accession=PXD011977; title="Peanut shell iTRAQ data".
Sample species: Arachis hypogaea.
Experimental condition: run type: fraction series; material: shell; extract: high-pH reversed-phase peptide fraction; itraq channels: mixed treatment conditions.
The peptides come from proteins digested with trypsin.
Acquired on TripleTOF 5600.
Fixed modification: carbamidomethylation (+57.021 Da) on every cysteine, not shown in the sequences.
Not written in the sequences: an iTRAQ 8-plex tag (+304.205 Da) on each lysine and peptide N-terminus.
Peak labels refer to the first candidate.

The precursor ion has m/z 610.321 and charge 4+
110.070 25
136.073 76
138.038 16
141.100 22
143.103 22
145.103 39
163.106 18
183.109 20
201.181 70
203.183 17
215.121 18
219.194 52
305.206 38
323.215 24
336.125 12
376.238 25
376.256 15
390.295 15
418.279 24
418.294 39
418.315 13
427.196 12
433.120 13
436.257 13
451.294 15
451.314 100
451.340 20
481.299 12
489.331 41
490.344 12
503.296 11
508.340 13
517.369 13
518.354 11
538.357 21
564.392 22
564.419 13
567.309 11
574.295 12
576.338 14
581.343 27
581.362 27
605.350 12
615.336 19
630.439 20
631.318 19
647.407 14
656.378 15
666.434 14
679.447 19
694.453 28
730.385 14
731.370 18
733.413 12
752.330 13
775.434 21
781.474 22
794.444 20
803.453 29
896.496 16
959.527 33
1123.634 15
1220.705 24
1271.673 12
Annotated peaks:
451.314  y1 +K
564.392  y2 +I
679.447  y3 +D
794.444  y4 +D
418.294  b1 +L
581.362  b2 +Y
694.453  b3 +I
781.474  b4 +S
1123.634  b7 +NLD
567.309  y8-H2O++
390.295  a1
666.434  a3
136.073  immonium Y
Sequences that fit:
1) LYISNLDYGVSNDDIK picked at isotope +1 | toss-up, 55%
2) LYISN[Deamidated]LDYGVSNDDIK | long shot, 25%
3) LYISNLDYGVSN[Deamidated]DDIK | long shot, 5%